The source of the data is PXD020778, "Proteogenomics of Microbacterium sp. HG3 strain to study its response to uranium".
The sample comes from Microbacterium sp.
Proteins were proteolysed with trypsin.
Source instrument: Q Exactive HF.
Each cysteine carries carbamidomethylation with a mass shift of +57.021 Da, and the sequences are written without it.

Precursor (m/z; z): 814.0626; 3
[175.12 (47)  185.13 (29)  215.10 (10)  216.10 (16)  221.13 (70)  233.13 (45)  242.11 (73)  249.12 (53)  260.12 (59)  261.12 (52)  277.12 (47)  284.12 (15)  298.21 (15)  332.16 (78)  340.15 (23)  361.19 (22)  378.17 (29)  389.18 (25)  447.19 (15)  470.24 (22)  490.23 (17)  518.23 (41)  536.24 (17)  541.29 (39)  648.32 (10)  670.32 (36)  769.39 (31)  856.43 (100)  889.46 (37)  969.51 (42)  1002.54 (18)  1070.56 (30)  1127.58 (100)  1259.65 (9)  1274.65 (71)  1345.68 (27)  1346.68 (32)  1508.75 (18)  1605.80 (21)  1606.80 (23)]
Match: SATFEIDAPYAFGTISVEAGTHR
Reliability: firm
Runners-up: none in contention
Chemical formula: C109H162N28O36
Theoretical neutral mass: 2439.1707 Da
Protein: Peptide chain release factor 2 (prfB, A0ACD4BA32)
Residues: 177-199
Observed mass: 2439.166 Da
Peak assignments:
[175.12 (47)[y1]  185.13 (29)[unassigned]  215.10 (10)[unassigned]  216.10 (16)[unassigned]  221.13 (70)[internal TF-CO]  233.13 (45)[internal PY-CO]  242.11 (73)[b3-H2O]  249.12 (53)[internal TF]  260.12 (59)[b3]  261.12 (52)[internal PY]  277.12 (47)[internal FE]  284.12 (15)[internal DAP]  298.21 (15)[unassigned]  332.16 (78)[internal APY]  340.15 (23)[unassigned]  361.19 (22)[unassigned]  378.17 (29)[internal TFE]  389.18 (25)[b4-H2O]  447.19 (15)[internal DAPY]  470.24 (22)[y4]  490.23 (17)[unassigned]  518.23 (41)[b5-H2O]  536.24 (17)[b5]  541.29 (39)[y5]  648.32 (10)[unassigned]  670.32 (36)[y6]  769.39 (31)[y7]  856.43 (100)[y8]  889.46 (37)[unassigned]  969.51 (42)[y9]  1002.54 (18)[unassigned]  1070.56 (30)[y10]  1127.58 (100)[y11]  1259.65 (9)[unassigned]  1274.65 (71)[y12]  1345.68 (27)[y13]  1346.68 (32)[y13 13C]  1508.75 (18)[y14]  1605.80 (21)[y15]  1606.80 (23)[y15 13C]]